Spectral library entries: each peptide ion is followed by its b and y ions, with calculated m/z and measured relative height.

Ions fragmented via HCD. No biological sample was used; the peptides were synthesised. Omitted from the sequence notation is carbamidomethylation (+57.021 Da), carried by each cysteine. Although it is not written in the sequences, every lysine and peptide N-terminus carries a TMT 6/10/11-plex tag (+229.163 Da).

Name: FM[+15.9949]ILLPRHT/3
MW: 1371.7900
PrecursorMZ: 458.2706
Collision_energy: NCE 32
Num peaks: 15
120.066 4 y1
255.643 11 y4++
257.124 4 y2
312.185 3 y5++
377.239 20 b1
413.226 3 y3
510.278 100 y4
524.274 48 b2
558.844 3 b7++
623.362 38 y5
627.373 2 b8++
637.358 59 b3
736.446 11 y6
750.442 18 b4
863.526 1 b5

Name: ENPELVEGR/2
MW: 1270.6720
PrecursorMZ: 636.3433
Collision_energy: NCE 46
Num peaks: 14
175.119 52 y1
232.140 100 y2
359.213 60 b1
361.183 13 y3
460.251 10 y4
473.256 94 b2
570.308 10 b3
573.336 23 y5
699.351 65 b4
702.378 3 y6
799.431 16 y7
812.435 19 b5
911.504 2 b6
913.474 8 y8

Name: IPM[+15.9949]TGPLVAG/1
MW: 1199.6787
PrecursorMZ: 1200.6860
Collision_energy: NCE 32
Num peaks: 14
246.145 2 y3
343.254 100 b1
440.307 11 b2
456.282 11 y5
513.303 7 y6
587.342 11 b3
614.351 8 y7
688.390 16 b4
745.412 16 b5
842.464 2 b6
858.439 79 y9
955.548 21 b7
1054.617 34 b8
1125.654 15 b9

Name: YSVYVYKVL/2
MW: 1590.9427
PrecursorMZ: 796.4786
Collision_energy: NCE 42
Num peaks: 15
132.102 5 y1
231.170 22 y2
393.234 62 b1
480.266 94 b2
579.334 86 b3
588.428 29 y3
681.397 27 b7++
730.931 7 b8++
742.397 100 b4
751.492 40 y4
841.466 64 b5
850.560 17 y5
1004.529 22 b6
1013.623 15 y6
1199.724 9 y8

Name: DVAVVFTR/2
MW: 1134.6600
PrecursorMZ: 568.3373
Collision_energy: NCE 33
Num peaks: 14
175.119 86 y1
276.167 11 y2
345.197 60 b1
423.235 9 y3
444.266 26 b2
515.303 40 b3
522.303 11 y4
614.371 100 b4
621.372 11 y5
692.409 29 y6
713.440 96 b5
791.477 49 y7
860.508 35 b6
961.556 14 b7

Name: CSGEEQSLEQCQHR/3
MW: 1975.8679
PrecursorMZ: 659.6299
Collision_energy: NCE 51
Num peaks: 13
175.119 83 y1
312.178 24 y2
390.201 50 b1
440.236 12 y3
477.233 40 b2
534.254 62 b3
600.267 20 y4
663.297 100 b4
728.326 15 y5
792.340 28 b5
857.368 13 y6
920.398 7 b6
970.452 5 y7

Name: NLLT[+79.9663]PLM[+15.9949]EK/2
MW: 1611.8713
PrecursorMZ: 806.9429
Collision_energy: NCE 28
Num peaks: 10
344.213 33 b1
376.276 32 y1
457.297 39 b2
505.318 12 y2
570.381 46 b3
652.354 5 y3
751.395 9 b4
765.438 4 y4
862.491 100 y5
961.532 5 b6

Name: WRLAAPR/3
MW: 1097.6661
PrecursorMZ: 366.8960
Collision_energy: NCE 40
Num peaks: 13
136.589 2 y2++
175.119 100 y1
264.169 3 y5++
272.172 36 y2
286.679 37 b2++
342.219 6 y6++
343.209 25 y3
378.740 22 b4++
414.246 64 y4
416.250 25 b1
527.330 55 y5
572.351 3 b2
756.472 4 b4

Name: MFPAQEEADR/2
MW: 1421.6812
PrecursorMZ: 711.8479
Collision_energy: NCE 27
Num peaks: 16
175.119 100 y1
361.183 8 y3
361.211 56 b1
490.226 26 y4
508.279 84 b2
531.746 9 y9++
619.268 4 y5
676.369 12 b4
747.327 3 y6
804.428 18 b5
818.364 5 y7
915.417 71 y8
933.470 18 b6
1062.513 52 b7
1133.550 5 b8
1248.577 38 b9